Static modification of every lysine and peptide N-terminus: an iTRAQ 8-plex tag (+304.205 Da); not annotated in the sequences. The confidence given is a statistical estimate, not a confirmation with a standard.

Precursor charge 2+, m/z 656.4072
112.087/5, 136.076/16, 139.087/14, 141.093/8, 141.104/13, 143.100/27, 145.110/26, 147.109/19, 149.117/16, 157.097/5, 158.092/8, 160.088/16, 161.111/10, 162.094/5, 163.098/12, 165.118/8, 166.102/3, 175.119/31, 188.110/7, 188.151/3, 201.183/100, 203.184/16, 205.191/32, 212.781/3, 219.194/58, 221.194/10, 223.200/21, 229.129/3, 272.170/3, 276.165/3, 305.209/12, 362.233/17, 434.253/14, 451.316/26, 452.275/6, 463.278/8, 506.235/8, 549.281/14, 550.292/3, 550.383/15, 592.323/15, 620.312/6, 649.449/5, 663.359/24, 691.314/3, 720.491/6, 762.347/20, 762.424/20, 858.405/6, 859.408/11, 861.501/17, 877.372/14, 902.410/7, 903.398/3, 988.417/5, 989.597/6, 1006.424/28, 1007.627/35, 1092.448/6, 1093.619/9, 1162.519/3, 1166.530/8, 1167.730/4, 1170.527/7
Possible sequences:
- GTEAVVK (99%)
Mods: only the fixed ones | Calculated monoisotopic mass: 1310.8019 Da | Mass error: -1.6 ppm | Intensity explained: 19% | Bonds covered: 6 of 6 | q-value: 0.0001 | Observed mass: 1310.800 Da
Explained peaks:
tag ion 305.209
b(1) 362.233
y(1) 451.316
b(2) 463.278
y(2) 550.383
b(3) 592.323
y(3) 649.449
b(4) 663.359
y(4) 720.491
b(5) 762.424
b(6) 861.501

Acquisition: Species sampled: Acanthochromis polyacanthus. Sample conditions: material: whole brain; time: juvenile, 5 weeks old; extract: protein, tryptic peptides, SCX fractionated; mixed channels: control and elevated CO2 (short-term, long-term, inter-generational) for sensitive and tolerant parental phenotypes. Cleaved with trypsin. MS/MS acquired on Q Exactive HF.